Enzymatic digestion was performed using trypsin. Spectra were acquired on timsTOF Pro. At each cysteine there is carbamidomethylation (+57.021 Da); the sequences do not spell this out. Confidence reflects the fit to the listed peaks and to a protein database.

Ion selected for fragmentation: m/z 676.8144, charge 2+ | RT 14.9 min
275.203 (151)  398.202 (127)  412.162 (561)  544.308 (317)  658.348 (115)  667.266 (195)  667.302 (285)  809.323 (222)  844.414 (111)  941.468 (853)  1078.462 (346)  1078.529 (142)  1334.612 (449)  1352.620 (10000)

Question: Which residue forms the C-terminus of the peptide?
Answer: K (lysine).

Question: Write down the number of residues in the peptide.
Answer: 12 residues long.

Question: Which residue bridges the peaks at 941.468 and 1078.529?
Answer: The match is histidine (H): gap 137.061, residue mass 137.059.

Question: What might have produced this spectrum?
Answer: (pyro)-QYHPDANPGDKK
Confidence: very high, 99%

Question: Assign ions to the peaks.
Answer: [(412.162, "b3"), (544.308, "y5"), (658.348, "y6"), (809.323, "b7"), (844.414, "y8"), (941.468, "y9"), (1078.529, "y10"), (1352.620, "precursor")]